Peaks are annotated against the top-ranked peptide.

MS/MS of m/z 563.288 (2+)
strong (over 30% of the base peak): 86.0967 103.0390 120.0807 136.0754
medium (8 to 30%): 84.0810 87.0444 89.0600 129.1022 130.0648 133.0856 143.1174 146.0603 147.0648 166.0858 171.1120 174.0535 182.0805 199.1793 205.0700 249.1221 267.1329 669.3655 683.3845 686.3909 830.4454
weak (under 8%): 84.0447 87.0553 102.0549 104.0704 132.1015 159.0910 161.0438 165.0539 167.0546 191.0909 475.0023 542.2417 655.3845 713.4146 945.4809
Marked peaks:
  84.0447 immonium Q-NH3
  86.0967 immonium L/I
  87.0553 immonium N
  120.0807 immonium F
  136.0754 immonium Y
  182.0805 y(1)
  655.3845 a(6)
  669.3655 y(5)
  683.3845 b(6)
  830.4454 b(7)
Ranked matches:
1. GQRDLLFNY	firm, 99%
Elemental formula: C51H76N14O15 | Calculated mass: 1124.5615 Da | Explained intensity: 46% | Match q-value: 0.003 | Source protein: Phospholipid-transporting ATPase IC (ATP8B1, O43520) | Position in protein: 1022-1030 | Precursor neutral mass: 1124.561 Da | Order not shown by the fragments: G1-D4

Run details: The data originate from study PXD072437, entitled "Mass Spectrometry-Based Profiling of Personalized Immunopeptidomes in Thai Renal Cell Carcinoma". Taxon: Homo sapiens. Keep in mind that nobody digested this sample with a protease before measuring it. Data acquired on Q Exactive HF.